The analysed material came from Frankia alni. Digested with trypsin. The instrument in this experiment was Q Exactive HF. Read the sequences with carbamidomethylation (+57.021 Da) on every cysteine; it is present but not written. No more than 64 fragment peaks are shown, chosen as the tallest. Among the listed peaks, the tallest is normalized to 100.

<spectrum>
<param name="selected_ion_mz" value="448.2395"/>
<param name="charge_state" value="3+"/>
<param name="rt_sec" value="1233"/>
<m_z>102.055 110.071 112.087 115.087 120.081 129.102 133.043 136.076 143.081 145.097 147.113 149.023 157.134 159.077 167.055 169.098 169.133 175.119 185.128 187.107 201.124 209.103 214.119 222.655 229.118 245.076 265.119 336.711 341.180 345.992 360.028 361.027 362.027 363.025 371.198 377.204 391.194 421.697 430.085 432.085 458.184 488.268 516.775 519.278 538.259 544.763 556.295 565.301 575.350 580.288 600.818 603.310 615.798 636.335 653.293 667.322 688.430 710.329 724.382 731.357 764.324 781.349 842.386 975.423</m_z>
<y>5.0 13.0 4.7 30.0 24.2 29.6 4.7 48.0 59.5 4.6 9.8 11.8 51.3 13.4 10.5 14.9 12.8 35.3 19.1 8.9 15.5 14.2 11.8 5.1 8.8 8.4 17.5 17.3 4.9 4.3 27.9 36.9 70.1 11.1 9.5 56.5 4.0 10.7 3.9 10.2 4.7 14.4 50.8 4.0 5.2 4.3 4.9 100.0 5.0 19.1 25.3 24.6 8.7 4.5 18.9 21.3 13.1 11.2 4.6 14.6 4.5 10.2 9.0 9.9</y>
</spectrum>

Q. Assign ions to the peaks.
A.
175.119  y1
222.655  y3(2+)
336.711  y5(2+)
488.268  y8(2+)
516.775  y9(2+)
565.301  y10(2+)
377.204  y10(3+)
600.818  y11(2+)
636.335  y12(2+)
143.081  b2
214.119  b3
556.295  y10-H2O(2+)
538.259  b7-H2O
653.293  b8-H2O
115.087  a2
458.184  PGTSD internal
102.055  imm(E)
112.087  imm(R-NH3)

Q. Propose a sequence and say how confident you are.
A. AAAPGTSDVELRR
Reliability: 0.99